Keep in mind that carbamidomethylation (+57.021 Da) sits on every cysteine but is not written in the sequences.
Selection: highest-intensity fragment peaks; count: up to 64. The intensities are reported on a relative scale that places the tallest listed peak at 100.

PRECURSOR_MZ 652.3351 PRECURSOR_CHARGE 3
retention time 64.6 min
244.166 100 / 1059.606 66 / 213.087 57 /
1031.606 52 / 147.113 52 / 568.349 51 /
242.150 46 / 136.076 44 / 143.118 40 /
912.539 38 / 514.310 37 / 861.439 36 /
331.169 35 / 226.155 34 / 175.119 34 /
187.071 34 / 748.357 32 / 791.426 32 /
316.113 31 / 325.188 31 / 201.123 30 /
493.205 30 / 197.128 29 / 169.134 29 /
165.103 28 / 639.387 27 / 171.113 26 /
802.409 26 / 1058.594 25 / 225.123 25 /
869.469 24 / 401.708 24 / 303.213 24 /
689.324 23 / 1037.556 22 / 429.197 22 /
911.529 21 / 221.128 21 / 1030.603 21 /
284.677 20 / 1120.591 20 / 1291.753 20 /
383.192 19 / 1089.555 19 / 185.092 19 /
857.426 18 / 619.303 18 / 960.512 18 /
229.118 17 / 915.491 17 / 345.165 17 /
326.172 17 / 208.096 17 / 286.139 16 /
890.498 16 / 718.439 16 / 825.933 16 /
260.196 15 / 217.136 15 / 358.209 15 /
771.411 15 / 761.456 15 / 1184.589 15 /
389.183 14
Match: IQPDIGFM(+15.99)FVNSSDKIK (0.90)
Mods: oxidation on M8; Theoretical neutral mass: 1953.9870 Da; Share of listed intensity explained: 14%; Protein: Microtubule-associated protein futsch (DPMN_103399, A0A9D4H9P8); Location: 276-292; Observed mass: 1953.983 Da; Residues the ladder does not order: I1-Q2, P3-F7, N11-K15
What each peak is: y(1) (147.113), b(2) (242.150), y(7) (791.426), b(2)-NH3 (225.123), y(9) (1037.556), y(15)++ (857.426), y(8) (890.498), y(2) (260.196), b(7) (771.411), y(10) (1184.589)

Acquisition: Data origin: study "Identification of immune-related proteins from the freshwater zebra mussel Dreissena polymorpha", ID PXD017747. Derived from Dreissena polymorpha. Peptides were produced with trypsin as the protease. Mass spectrometer used: Q Exactive HF.